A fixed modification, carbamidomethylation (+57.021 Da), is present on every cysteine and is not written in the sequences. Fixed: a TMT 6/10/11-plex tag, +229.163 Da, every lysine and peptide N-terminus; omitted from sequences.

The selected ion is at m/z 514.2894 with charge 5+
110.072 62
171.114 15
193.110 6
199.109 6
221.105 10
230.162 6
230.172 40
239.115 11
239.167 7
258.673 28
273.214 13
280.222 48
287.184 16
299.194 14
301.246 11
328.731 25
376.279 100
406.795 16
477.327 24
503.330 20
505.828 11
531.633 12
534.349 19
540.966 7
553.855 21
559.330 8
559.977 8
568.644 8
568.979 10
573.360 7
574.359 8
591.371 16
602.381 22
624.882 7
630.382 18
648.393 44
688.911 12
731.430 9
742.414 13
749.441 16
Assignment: KCP[Oxidation]VTGHTQHTPTGGGTK (prob. 0.60); else KCPVTGH[Oxidation]TQHTPTGGGTK (prob. 0.05)
The site of the modification is ambiguous.
Observed mass: 2566.411 Da
What each peak is (best match): y1 = 376.279 | immonium H = 110.072 | y5 = 648.393 | cleaved tag = 230.172 | y3-18^2+ = 258.673 | y2 = 477.327 | y3 = 534.349 | y5-18 = 630.382 | y4 = 591.371 | y4-18^2+ = 287.184 | y6 = 749.441 | internal TP-28 = 171.114 | b9^2+ = 742.414 | internal HT = 239.115 | internal HT-18 = 221.105 | y6-18 = 731.430 | b6^2+ = 559.330 | y2^2+ = 239.167 | y4-18 = 573.360 | b10^3+ = 540.966 | internal TP = 199.109 | y2-18^2+ = 230.162

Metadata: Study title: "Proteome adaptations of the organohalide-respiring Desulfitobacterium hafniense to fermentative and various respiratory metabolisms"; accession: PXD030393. Derived from Desulfitobacterium hafniense DCB-2. Sample details: strain: DCB-2; material: cells; extract: OFF-Gel peptide fraction; fraction: 12. Protease used: trypsin. Instrument: Orbitrap Fusion Lumos; fragmentation: HCD.